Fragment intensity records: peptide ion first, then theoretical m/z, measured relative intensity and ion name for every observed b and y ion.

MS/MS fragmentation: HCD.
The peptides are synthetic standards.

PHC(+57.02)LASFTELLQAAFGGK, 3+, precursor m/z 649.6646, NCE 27
'147.113': 0.086 (y1)
'204.134': 0.101 (y2)
'261.156': 0.261 (y3)
'396.224': 0.115 (y8++)
'408.224': 0.228 (y4)
'457.713': 0.118 (b8++)
'479.261': 0.265 (y5)
'508.234': 0.116 (b4)
'522.234': 0.604 (b9++)
'550.298': 0.466 (y6)
'578.776': 0.392 (b10++)
'579.271': 0.463 (b5)
'635.318': 0.120 (b11++)
'666.303': 0.117 (b6)
'678.357': 1.000 (y7)
'791.441': 0.831 (y8)
'813.371': 0.179 (b7)
'904.525': 0.206 (y9)
'1043.462': 0.470 (b9)
'1156.546': 0.221 (b10)
'1269.630': 0.111 (b11)

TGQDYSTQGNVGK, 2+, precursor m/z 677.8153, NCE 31
'147.113': 0.096 (y1)
'159.076': 0.279 (b2)
'204.134': 0.496 (y2)
'287.135': 0.232 (b3)
'303.203': 0.158 (y3)
'402.162': 0.373 (b4)
'417.246': 0.066 (y4)
'474.267': 0.404 (y5)
'565.225': 0.084 (b5)
'598.781': 0.083 (y11++)
'602.326': 0.233 (y6)
'703.373': 0.382 (y7)
'790.405': 1.000 (y8)
'953.469': 0.513 (y9)
'1068.496': 0.730 (y10)

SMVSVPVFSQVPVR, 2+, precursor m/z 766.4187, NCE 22
'219.080': 0.056 (b2)
'318.148': 0.064 (b3)
'371.240': 0.052 (y3)
'405.180': 0.051 (b4)
'470.309': 0.011 (y4)
'504.249': 0.085 (b5)
'514.798': 0.104 (y9++)
'564.332': 0.020 (y10++)
'598.367': 0.012 (y5)
'657.382': 0.017 (y12++)
'685.399': 0.028 (y6)
'700.370': 0.004 (b7)
'832.468': 0.027 (y7)
'931.536': 0.010 (y8)
'1028.589': 1.000 (y9)
'1127.657': 0.022 (y10)
'1161.597': 0.012 (b11)
'1214.689': 0.062 (y11)
'1313.758': 0.010 (y12)

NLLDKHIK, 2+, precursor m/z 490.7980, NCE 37
'147.113': 0.552 (y1)
'228.134': 0.621 (b2)
'260.197': 0.303 (y2)
'263.179': 0.009 (y4++)
'320.692': 0.029 (y5++)
'341.218': 0.173 (b3)
'377.235': 0.216 (y6++)
'397.256': 0.830 (y3)
'433.777': 0.160 (y7++)
'456.245': 0.043 (b4)
'525.351': 0.599 (y4)
'584.340': 0.012 (b5)
'640.378': 0.629 (y5)
'721.399': 0.040 (b6)
'753.462': 1.000 (y6)
'834.483': 0.039 (b7)
'866.546': 0.079 (y7)

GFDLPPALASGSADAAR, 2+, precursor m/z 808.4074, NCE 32
'175.119': 0.023 (y1)
'205.097': 0.086 (b2)
'246.156': 0.003 (y2)
'317.193': 0.083 (y3)
'320.124': 0.311 (b3)
'432.220': 0.007 (y4)
'433.208': 0.013 (b4)
'503.257': 0.010 (y5)
'530.261': 0.015 (b5)
'543.781': 0.101 (y12++)
'590.289': 0.016 (y6)
'592.307': 1.000 (y13++)
'647.311': 0.039 (y7)
'698.351': 0.013 (b7)
'734.343': 0.102 (y8)
'805.380': 0.146 (y9)
'811.435': 0.008 (b8)
'882.472': 0.003 (b9)
'918.464': 0.069 (y10)
'989.501': 0.058 (y11)
'1086.554': 0.280 (y12)
'1183.607': 0.486 (y13)
'1184.595': 0.059 (b13)
'1296.691': 0.006 (y14)
'1411.718': 0.005 (y15)